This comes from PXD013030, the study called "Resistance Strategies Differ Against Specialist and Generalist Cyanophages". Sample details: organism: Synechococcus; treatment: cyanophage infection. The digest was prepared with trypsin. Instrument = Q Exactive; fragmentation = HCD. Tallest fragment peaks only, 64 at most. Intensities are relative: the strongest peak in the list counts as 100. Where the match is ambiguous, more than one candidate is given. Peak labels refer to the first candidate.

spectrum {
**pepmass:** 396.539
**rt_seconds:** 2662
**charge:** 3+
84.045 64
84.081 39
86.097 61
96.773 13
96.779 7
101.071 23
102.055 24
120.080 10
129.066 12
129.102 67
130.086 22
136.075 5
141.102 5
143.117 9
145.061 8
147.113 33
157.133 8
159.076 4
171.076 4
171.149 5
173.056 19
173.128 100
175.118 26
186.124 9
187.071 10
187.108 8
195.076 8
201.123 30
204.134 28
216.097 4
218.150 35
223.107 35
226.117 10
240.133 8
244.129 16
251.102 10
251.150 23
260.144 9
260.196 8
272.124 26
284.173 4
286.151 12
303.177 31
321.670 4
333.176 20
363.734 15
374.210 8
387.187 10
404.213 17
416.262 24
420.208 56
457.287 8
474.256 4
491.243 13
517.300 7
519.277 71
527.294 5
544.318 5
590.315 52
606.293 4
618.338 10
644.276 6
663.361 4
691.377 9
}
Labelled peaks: 175.12 -> y1 +R | 303.18 -> y2 +Q | 416.26 -> y3 +L | 544.32 -> y4 +Q | 387.19 -> b3 +KEE | 286.15 -> y2-NH3 | 527.29 -> y4-NH3 | 240.13 -> b2-H2O | 84.05 -> immonium E-H2O | 84.08 -> immonium K-NH3 | 86.10 -> immonium L/I | 101.07 -> immonium Q | 102.06 -> immonium E
Peptide matches:
* KEEQEQLQR (prob. 0.99)
Modifications: none; Chemical formula: C48H82N16O19; Theoretical neutral mass: 1186.5942 Da; Explained intensity: 27%; Measured neutral mass: 1186.595 Da; Order not fixed by the main ion series: K1-E3, Q4-E5